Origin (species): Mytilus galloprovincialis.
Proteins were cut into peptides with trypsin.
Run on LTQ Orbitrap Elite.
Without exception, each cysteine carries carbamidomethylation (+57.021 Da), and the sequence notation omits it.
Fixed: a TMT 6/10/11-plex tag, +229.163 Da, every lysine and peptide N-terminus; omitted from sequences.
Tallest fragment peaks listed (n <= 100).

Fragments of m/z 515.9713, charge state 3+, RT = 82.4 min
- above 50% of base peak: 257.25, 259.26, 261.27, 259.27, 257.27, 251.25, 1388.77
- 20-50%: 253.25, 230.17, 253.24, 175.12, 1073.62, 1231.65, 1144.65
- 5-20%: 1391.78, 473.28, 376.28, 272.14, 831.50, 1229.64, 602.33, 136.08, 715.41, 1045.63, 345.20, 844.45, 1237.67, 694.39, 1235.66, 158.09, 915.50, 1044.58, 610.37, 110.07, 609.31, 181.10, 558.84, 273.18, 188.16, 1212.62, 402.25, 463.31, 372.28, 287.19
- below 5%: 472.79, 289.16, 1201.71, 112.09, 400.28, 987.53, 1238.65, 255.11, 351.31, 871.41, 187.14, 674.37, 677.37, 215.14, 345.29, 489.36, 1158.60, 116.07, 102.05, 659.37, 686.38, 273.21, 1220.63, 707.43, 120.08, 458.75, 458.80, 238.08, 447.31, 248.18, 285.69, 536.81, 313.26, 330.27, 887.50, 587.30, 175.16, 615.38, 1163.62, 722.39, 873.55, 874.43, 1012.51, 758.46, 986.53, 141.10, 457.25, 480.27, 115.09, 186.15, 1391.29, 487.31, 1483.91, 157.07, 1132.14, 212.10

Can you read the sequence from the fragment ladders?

Converting the precursor at m/z 515.9713 (3+) to neutral mass gives 1544.892 Da.

y series read C-terminus first; origin at water plus a proton (19.018):
y1 175.12: +156.10 = R
y2 289.16: +114.04 = N
y4 473.28: +184.12 = possibly A + L/I (order not shown)
y5 602.33: +129.05 = E
y6 715.41: +113.08 = L/I
y7 844.45: +129.04 = E
y8 1201.71: +357.26 = K(+229.16)
Step from the final y ion to the whole peptide (MH+): 344.19 = D with the terminal +229.16

Take a proton (1.007) as the start and read the b series from the N-terminus:
b1 345.20: +344.19 = D with the terminal +229.16
b3 831.50: +486.30 = possibly E + K(+229.16) (order not shown)
b5 1073.62: +242.12 = possibly E + L/I, or N + Q (order not shown)

Partial sequence: DKELE[184.12 Da]NR. Any L could be I.

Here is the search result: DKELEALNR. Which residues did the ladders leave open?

AL weighs 184.121, for the gap of 184.12.
The peptide's calculated mass is 1544.893 Da.

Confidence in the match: 0.99
Fragment assignments: immonium E = 102.05, immonium R-NH3 = 112.09, y1-NH3 = 158.09, y1 = 175.12, cleaved tag = 230.17, y2-NH3 = 272.14, y2 = 289.16, b1 = 345.20, b4^2 = 472.79, y4 = 473.28, y5 = 602.33, y6 = 715.41, b3 = 831.50, y7 = 844.45, a5 = 1045.63, b5 = 1073.62, y8 = 1201.71